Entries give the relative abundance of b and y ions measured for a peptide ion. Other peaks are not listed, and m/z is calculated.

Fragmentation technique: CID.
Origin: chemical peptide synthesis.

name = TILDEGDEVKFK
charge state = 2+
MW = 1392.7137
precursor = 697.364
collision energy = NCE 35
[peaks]
- (215.139, 11) b2
- (294.181, 9) y2
- (328.223, 4) b3
- (383.211, 1) y6(2+)
- (422.276, 9) y3
- (443.250, 9) b4
- (476.243, 9) y8(2+)
- (521.345, 11) y4
- (533.756, 4) y9(2+)
- (572.293, 4) b5
- (590.298, 100) y10(2+)
- (624.311, 2) b11(2+)
- (629.314, 2) b6
- (646.840, 8) y11(2+)
- (650.387, 18) y5
- (744.341, 7) b7
- (765.414, 7) y6
- (822.436, 32) y7
- (873.384, 4) b8
- (951.478, 40) y8
- (972.452, 8) b9
- (1066.505, 50) y9
- (1100.547, 3) b10
- (1179.589, 64) y10
- (1247.615, 9) b11

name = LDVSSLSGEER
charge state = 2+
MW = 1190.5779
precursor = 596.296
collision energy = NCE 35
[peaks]
- (175.119, 1) y1
- (229.118, 13) b2
- (289.132, 1) y5(2+)
- (304.162, 7) y2
- (328.187, 14) b3
- (389.190, 2) y7(2+)
- (415.219, 11) b4
- (432.707, 1) y8(2+)
- (433.204, 7) y3
- (482.241, 28) y9(2+)
- (490.226, 71) y4
- (502.251, 14) b5
- (539.754, 3) y10(2+)
- (577.258, 100) y5
- (615.335, 25) b6
- (690.342, 42) y6
- (702.367, 19) b7
- (759.388, 5) b8
- (777.374, 49) y7
- (864.406, 72) y8
- (888.431, 4) b9
- (963.474, 26) y9
- (1017.474, 4) b10
- (1078.501, 4) y10

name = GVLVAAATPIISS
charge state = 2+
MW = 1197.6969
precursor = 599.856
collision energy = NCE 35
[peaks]
- (193.082, 6) y2
- (270.181, 4) b3
- (306.166, 3) y3
- (369.250, 8) b4
- (419.250, 1) y4
- (440.287, 29) b5
- (511.324, 20) b6
- (516.303, 33) y5
- (582.361, 100) b7
- (617.350, 100) y6
- (683.409, 33) b8
- (688.388, 21) y7
- (759.425, 47) y8
- (780.461, 1) b9
- (830.462, 13) y9
- (893.545, 9) b10
- (929.530, 3) y10
- (1006.630, 29) b11
- (1042.614, 1) y11
- (1093.662, 3) b12
- (1141.683, 1) y12

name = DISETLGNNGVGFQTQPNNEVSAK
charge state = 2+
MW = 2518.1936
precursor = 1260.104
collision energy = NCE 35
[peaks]
- (404.250, 2) y4
- (533.293, 2) y5
- (546.241, 1) b5
- (647.336, 2) y6
- (659.325, 1) b6
- (681.836, 1) y12(2+)
- (710.347, 1) y13(2+)
- (716.346, 3) b7
- (759.881, 1) y14(2+)
- (761.379, 2) y7
- (788.392, 1) y15(2+)
- (830.389, 2) b8
- (845.413, 4) y16(2+)
- (858.432, 100) y8
- (902.435, 1) y17(2+)
- (930.945, 4) y18(2+)
- (944.432, 3) b9
- (986.490, 12) y9
- (987.487, 8) y19(2+)
- (1001.453, 1) b10
- (1038.011, 9) y20(2+)
- (1087.538, 21) y10
- (1100.522, 12) b11
- (1102.533, 3) y21(2+)
- (1146.049, 15) y22(2+)
- (1157.543, 2) b12
- (1202.591, 3) y23(2+)
- (1215.596, 25) y11
- (1304.612, 6) b13
- (1362.665, 6) y12
- (1419.686, 58) y13
- (1432.670, 3) b14
- (1518.755, 6) y14
- (1533.718, 5) b15
- (1575.776, 14) y15
- (1661.777, 33) b16
- (1689.819, 10) y16
- (1758.829, 1) b17
- (1803.862, 5) y17
- (1860.883, 15) y18
- (1872.872, 2) b18
- (1973.968, 1) y19
- (1986.915, 1) b19

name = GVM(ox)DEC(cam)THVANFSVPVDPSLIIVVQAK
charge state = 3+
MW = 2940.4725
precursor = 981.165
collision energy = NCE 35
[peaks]
- (329.218, 1) y6(2+)
- (346.208, 1) y3
- (385.760, 1) y7(2+)
- (419.159, 1) b4
- (442.302, 1) y8(2+)
- (445.277, 3) y4
- (523.208, 2) b9(2+)
- (534.345, 1) y10(2+)
- (544.345, 3) y5
- (548.202, 2) b5
- (641.392, 2) y12(2+)
- (657.429, 5) y6
- (689.919, 100) y13(2+)
- (708.233, 1) b6
- (732.798, 10) b13(2+)
- (739.453, 10) y14(2+)
- (770.513, 6) y7
- (782.332, 30) b14(2+)
- (809.280, 1) b7
- (830.858, 6) b15(2+)
- (856.503, 4) y16(2+)
- (880.393, 9) b16(2+)
- (883.598, 4) y8
- (913.525, 10) y17(2+)
- (937.906, 10) b17(2+)
- (946.339, 5) b8
- (970.630, 4) y9
- (986.432, 1) b18(2+)
- (998.578, 3) y19(2+)
- (1029.948, 2) b19(2+)
- (1045.408, 2) b9
- (1067.107, 2) y20(2+)
- (1067.682, 21) y10
- (1086.490, 3) b20(2+)
- (1116.445, 6) b10
- (1117.631, 8) y21(2+)
- (1143.032, 4) b21(2+)
- (1182.709, 17) y11
- (1199.574, 31) b22(2+)
- (1230.488, 3) b11
- (1262.167, 2) y23(2+)
- (1281.778, 6) y12
- (1298.643, 9) b24(2+)
- (1319.681, 1) y24(2+)
- (1362.672, 2) b25(2+)
- (1377.556, 2) b12
- (1378.830, 83) y13
- (1398.191, 2) b26(2+)
- (1442.733, 1) y26(2+)
- (1464.588, 2) b13
- (1477.899, 1) y14
- (1563.657, 26) b14
- (1564.931, 32) y15
- (1660.709, 1) b15
- (1711.999, 1) y16
- (1874.805, 1) b17

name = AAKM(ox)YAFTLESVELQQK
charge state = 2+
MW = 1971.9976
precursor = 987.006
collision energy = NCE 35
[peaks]
- (403.230, 8) y3
- (418.212, 6) b4
- (450.718, 3) b8(2+)
- (507.260, 4) b9(2+)
- (516.314, 26) y4
- (537.295, 2) y9(2+)
- (571.781, 4) b10(2+)
- (581.275, 18) b5
- (645.357, 42) y5
- (652.312, 30) b6
- (661.354, 2) y11(2+)
- (664.831, 3) b12(2+)
- (696.872, 2) y12(2+)
- (729.353, 1) b13(2+)
- (744.425, 23) y6
- (778.404, 2) y13(2+)
- (785.895, 6) b14(2+)
- (799.381, 35) b7
- (831.457, 73) y7
- (849.924, 7) b15(2+)
- (851.921, 3) y14(2+)
- (900.428, 23) b8
- (913.953, 36) b16(2+)
- (915.969, 80) y15(2+)
- (951.487, 54) y16(2+)
- (960.500, 100) y8
- (1013.512, 28) b9
- (1073.584, 48) y9
- (1142.555, 38) b10
- (1174.631, 73) y10
- (1229.587, 11) b11
- (1321.700, 82) y11
- (1328.656, 22) b12
- (1392.737, 61) y12
- (1457.698, 24) b13
- (1555.800, 34) y13
- (1570.782, 18) b14
- (1698.841, 13) b15
- (1702.836, 27) y14
- (1826.899, 2) b16

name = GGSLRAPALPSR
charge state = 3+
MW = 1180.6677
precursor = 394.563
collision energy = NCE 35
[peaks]
- (115.050, 1) b2
- (131.579, 1) y2(2+)
- (175.119, 1) y1
- (180.106, 27) y3(2+)
- (202.082, 1) b3
- (236.137, 1) b5(2+)
- (236.648, 8) y4(2+)
- (262.151, 6) y2
- (271.656, 1) b6(2+)
- (272.166, 1) y5(2+)
- (315.166, 1) b4
- (320.692, 9) y6(2+)
- (355.701, 5) b8(2+)
- (359.204, 100) y3
- (412.243, 71) b9(2+)
- (434.262, 8) y8(2+)
- (460.769, 1) b10(2+)
- (471.267, 1) b5
- (472.288, 7) y4
- (490.804, 9) y9(2+)
- (504.285, 2) b11(2+)
- (534.320, 9) y10(2+)
- (542.305, 3) b6
- (543.325, 4) y5
- (639.357, 1) b7
- (640.378, 1) y6
- (710.394, 5) b8
- (711.415, 2) y7
- (823.478, 4) b9

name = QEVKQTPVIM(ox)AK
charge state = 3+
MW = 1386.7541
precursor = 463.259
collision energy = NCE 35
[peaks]
- (147.113, 3) y1
- (183.096, 1) y3(2+)
- (218.150, 2) y2
- (239.638, 3) y4(2+)
- (243.140, 2) b4(2+)
- (258.108, 4) b2
- (289.173, 8) y5(2+)
- (337.699, 100) y6(2+)
- (357.693, 22) b6(2+)
- (365.185, 5) y3
- (388.223, 17) y7(2+)
- (406.219, 5) b7(2+)
- (455.753, 9) b8(2+)
- (478.269, 36) y4
- (485.272, 6) b4
- (512.295, 3) b9(2+)
- (516.299, 10) y9(2+)
- (565.834, 31) y10(2+)
- (577.338, 21) y5
- (613.330, 29) b5
- (621.332, 7) b11(2+)
- (630.355, 6) y11(2+)
- (674.391, 73) y6
- (714.378, 11) b6
- (775.438, 3) y7
- (811.431, 1) b7
- (903.497, 1) y8
- (910.499, 1) b8

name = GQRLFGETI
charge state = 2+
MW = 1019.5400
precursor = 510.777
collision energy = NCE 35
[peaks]
- (186.087, 2) b2
- (233.150, 41) y2
- (330.185, 1) b6(2+)
- (342.188, 9) b3
- (362.192, 2) y3
- (394.706, 2) b7(2+)
- (418.237, 1) y7(2+)
- (419.214, 7) y4
- (445.230, 100) b8(2+)
- (455.272, 24) b4
- (482.267, 1) y8(2+)
- (566.282, 16) y5
- (602.341, 44) b5
- (659.362, 8) b6
- (679.366, 7) y6
- (788.405, 67) b7
- (835.467, 7) y7
- (889.453, 23) b8

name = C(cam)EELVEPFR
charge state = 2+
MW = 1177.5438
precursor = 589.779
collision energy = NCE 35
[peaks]
- (175.119, 1) y1
- (274.645, 1) y4(2+)
- (290.081, 23) b2
- (322.187, 3) y2
- (324.179, 1) y5(2+)
- (419.123, 100) b3
- (419.240, 100) y3
- (445.243, 1) y7(2+)
- (532.207, 44) b4
- (548.283, 94) y4
- (631.276, 43) b5
- (647.351, 69) y5
- (760.318, 63) b6
- (760.435, 63) y6
- (857.371, 2) b7
- (889.478, 51) y7
- (1004.439, 3) b8
- (1018.520, 1) y8